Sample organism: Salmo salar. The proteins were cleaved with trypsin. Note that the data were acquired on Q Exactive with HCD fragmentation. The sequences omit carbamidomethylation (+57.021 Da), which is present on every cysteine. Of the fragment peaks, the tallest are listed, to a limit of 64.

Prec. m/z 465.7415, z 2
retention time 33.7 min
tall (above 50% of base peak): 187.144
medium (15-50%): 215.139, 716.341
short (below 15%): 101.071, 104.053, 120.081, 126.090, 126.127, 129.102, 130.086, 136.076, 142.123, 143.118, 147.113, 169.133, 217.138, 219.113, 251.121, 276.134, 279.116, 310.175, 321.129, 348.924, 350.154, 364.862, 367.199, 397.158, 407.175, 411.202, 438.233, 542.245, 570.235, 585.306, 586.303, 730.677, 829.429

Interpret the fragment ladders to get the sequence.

With a charge of 2+, the precursor at m/z 465.7415 amounts to 929.468 Da as a neutral molecule.

Beginning at water plus a proton (19.018), read the y ions from the C-terminus:
y1 147.113: +128.095 = K
y2 310.175: +163.062 = Y
y3 367.199: +57.024 = G
y4 438.233: +71.034 = A
y5 585.306: +147.073 = F
y6 716.341: +131.035 = M
y7 829.429: +113.088 = L/I
Beyond the last y ion, up to the whole peptide (MH+): 101.05 = T

TLMFAGYK is the matched peptide, and its calculated mass is 929.468 Da. The steps do not tell L from I, so the letters chosen there are not shown by the ladders.

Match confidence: 0.99
Explained peaks: y1 at 147.113, y2 at 310.175, y3 at 367.199, y4 at 438.233, y5 at 585.306, y6 at 716.341, y7 at 829.429, b2 at 215.139, y1-H2O at 129.102, y1-NH3 at 130.086, a2 at 187.144, internal FA at 219.113, internal MF-CO at 251.121, internal FAG at 276.134, internal MF at 279.116, internal MFA at 350.154, internal MFAG at 407.175, M immonium at 104.053, F immonium at 120.081, Y immonium at 136.076